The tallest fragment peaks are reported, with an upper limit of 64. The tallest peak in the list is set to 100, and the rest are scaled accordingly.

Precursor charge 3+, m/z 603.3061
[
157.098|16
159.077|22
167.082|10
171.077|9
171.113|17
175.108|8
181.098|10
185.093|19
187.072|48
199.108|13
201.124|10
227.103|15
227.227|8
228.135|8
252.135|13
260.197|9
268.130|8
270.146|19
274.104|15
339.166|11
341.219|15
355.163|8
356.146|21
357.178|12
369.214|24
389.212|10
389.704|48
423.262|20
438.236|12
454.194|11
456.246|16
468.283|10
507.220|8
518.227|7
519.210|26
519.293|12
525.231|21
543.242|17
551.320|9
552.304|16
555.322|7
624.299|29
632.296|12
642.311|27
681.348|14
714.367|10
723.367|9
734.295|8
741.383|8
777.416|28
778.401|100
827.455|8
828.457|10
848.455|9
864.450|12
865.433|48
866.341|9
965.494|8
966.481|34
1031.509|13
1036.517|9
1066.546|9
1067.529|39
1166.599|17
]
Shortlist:
1) ADSPTAVVTTSPEQ(+0.98)YIK: 98%
Mods: deamidation on Q14; Chemical formula: C79H126N18O30; Monoisotopic mass: 1806.8887 Da; Precursor error: +4.3 ppm; Bonds covered: 12 of 16; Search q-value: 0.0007; Protein's organism: Danio rerio; Residues whose order the peaks leave open: A1-D2, P4-A6, I16-K17
Explained peaks:
  778.401 y(6)+
  865.433 y(7)+
  187.072 b(2)+
  389.704 y(6)++
  1067.529 y(9)+
  966.481 y(8)+
  624.299 b(7)-H2O+
  642.311 b(7)+
  519.210 int PEQ(+0.98)Y
  369.214 int PTAV
  159.077 a(2)+
  356.146 int PEQ(+0.98)
  525.231 b(6)-H2O+
  423.262 y(3)+
  185.093 int SP
  270.146 int PTA
  543.242 b(6)+
  171.113 int AV
  1166.599 y(10)+
  157.098 int SP-CO
  552.304 y(4)+
  274.104 b(3)+
  227.103 int PE
  681.348 y(5)+
  252.135 int PTA-H2O
  199.108 int PT
  632.296 int PEQ(+0.98)YI
  357.178 int SPTA
  454.194 b(5)-H2O+
  181.098 int PT-H2O
  468.283 int PTAVV
  201.124 int VT
  167.082 int SP-H2O
  260.197 y(2)+
  723.367 b(8)-H2O+
  741.383 b(8)+

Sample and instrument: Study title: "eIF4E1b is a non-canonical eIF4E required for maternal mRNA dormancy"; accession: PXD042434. Sampled organism(s): Danio rerio. Protease: trypsin. The peptide ions were fragmented by HCD.